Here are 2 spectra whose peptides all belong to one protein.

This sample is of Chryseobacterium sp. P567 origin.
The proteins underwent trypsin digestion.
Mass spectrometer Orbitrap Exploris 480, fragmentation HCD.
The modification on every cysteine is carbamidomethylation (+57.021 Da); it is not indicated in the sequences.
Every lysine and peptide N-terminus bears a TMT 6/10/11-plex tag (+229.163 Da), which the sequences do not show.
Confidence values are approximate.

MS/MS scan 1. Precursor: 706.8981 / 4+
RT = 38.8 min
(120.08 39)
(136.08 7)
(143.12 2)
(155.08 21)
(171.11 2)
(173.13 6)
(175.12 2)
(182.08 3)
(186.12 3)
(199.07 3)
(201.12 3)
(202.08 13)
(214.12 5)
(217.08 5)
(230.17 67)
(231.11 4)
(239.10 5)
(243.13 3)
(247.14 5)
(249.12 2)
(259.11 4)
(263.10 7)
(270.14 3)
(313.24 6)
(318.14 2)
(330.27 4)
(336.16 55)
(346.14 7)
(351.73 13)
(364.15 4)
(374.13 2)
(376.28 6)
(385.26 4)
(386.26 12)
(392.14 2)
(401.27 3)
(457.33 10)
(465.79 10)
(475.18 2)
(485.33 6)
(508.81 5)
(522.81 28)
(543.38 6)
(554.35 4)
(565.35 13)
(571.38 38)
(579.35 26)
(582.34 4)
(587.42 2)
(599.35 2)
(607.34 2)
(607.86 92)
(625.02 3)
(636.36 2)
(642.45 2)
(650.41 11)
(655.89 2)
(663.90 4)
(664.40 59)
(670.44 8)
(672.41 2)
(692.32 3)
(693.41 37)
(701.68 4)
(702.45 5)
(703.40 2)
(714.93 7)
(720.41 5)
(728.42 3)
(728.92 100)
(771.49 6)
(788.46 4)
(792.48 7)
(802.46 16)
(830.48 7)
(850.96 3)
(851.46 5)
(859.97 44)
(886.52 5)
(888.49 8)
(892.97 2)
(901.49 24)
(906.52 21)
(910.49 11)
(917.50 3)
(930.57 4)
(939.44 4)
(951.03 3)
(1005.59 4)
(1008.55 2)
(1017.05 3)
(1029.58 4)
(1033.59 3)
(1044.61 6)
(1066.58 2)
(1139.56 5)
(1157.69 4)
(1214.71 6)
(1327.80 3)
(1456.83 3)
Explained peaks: y1 +Y = 182.08, y2 +G = 239.10, y3 +P = 336.16, y4 +K = 693.41, y5 +V = 792.48, y6 +N = 906.52, y7 +V = 1005.59, b1 +K = 587.42, b2 +D = 702.45, b2^2 = 351.73, b3^2 +V = 401.27, b4 +E = 930.57, b4^2 = 465.79, b5 +N = 1044.61, b5^2 = 522.81, b6 +L = 1157.69, b6^2 = 579.35, b7 +G = 1214.71, b7^2 = 607.86, b8 +L = 1327.80, b8^2 = 664.40, b9 +E = 1456.83, b9^2 = 728.92, b10^2 +F = 802.46, b11^2 +D = 859.97, b12^2 +T = 910.49, b14^2 +VN = 1017.05, b15^2 +V = 1066.58, b16^3 +K = 830.48, y3-H2O = 318.14, b7-NH3^2 = 599.35, b8-NH3^2 = 655.89, b9-NH3^2 = 720.41, b11-H2O^2 = 850.96, b11-NH3^2 = 851.46, b12-H2O^2 = 901.49, b13-H2O^2 = 951.03, int(LG-CO) = 143.12, int(PG) = 155.08, int(LG) = 171.11, int(TV-CO) = 173.13, int(VN-CO) = 186.12, int(DT-H2O) = 199.07, int(TV) = 201.12, int(VN) = 214.12, int(DT) = 217.08, int(LE) = 243.13, int(FD) = 263.10, int(FDT-H2O) = 346.14, int(FDT) = 364.15, int(EFD-H2O) = 374.13, int(EFD) = 392.14, int(VK) = 457.33, int(NVK) = 571.38, int(VNVK) = 670.44, immonium F = 120.08, immonium Y = 136.08, tag ion = 230.17
Top hit: KDVENLGLEFDTVNVKPGY, secure, 99%

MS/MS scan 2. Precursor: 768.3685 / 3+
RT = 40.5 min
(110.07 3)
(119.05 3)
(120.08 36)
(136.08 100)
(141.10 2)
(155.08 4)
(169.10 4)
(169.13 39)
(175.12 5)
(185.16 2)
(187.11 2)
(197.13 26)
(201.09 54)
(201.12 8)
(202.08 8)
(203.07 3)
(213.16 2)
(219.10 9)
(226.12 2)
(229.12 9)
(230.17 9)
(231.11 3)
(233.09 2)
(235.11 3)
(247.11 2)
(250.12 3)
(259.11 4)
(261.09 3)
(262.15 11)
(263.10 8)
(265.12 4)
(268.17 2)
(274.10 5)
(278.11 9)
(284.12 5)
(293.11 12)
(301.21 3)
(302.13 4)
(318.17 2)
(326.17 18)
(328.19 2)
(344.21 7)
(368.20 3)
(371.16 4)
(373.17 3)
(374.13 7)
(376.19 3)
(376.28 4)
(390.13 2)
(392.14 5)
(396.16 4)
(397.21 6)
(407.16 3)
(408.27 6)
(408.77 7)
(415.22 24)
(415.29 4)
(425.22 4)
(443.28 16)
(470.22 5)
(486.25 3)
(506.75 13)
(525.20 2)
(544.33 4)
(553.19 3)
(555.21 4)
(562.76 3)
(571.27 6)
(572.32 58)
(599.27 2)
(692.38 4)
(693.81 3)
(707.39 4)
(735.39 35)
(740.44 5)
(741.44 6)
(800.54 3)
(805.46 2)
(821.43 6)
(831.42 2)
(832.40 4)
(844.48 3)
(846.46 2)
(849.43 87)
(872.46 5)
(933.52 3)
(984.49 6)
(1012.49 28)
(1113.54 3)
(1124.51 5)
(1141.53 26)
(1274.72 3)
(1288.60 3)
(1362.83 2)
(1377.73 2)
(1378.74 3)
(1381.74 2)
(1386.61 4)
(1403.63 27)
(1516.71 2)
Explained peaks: y2 +EA = 219.10, y3 +V = 318.17, y4 +P = 415.22, y5 +A = 486.25, b1 +N = 344.21, b2 +V = 443.28, b3 +E = 572.32, b4 +Y = 735.39, b5 +N = 849.43, b6 +Y = 1012.49, b7 +E = 1141.53, b8 +F = 1288.60, b9 +D = 1403.63, b10 +I = 1516.71, y2-H2O = 201.09, y4-H2O = 397.21, b5-H2O = 831.42, b5-NH3 = 832.40, b7-NH3 = 1124.51, b9-NH3 = 1386.61, a2 = 415.29, a3 = 544.33, a4 = 707.39, a5 = 821.43, a6 = 984.49, a7 = 1113.54, int(AP-CO) = 141.10, int(AP) = 169.10, int(PV-CO) = 169.13, int(IV-CO) = 185.16, int(VS) = 187.11, int(PV) = 197.13, int(VE-CO) = 201.12, int(SD) = 203.07, int(IV) = 213.16, int(VE) = 229.12, int(FD-CO) = 235.11, int(YN-CO) = 250.12, int(FD) = 263.10, int(EY-CO) = 265.12, int(APV) = 268.17, int(SDA) = 274.10, int(YN) = 278.11, int(DAP) = 284.12, int(EY) = 293.11, int(VSD) = 302.13, int(PVE) = 326.17, int(DIV) = 328.19, int(SDAP) = 371.16, int(VSDA) = 373.17, int(EFD-H2O) = 374.13, int(FDI) = 376.19, int(EFD) = 392.14, int(EYN) = 407.16, int(YEFD) = 555.21, immonium F = 120.08, immonium Y = 136.08, tag ion = 230.17
Top hit: NVEYNYEFDIVSDAPVEA, secure, 99%

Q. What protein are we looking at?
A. Large ribosomal subunit protein bL9 (rplI, A0A1Z3W0V5, Chryseobacterium indologenes).

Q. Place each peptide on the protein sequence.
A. KDVENLGLEFDTVNVKPGY (7-25), NVEYNYEFDIVSDAPVEA (136-153).

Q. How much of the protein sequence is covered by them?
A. The covered part amounts to 37 of 166 residues (22%).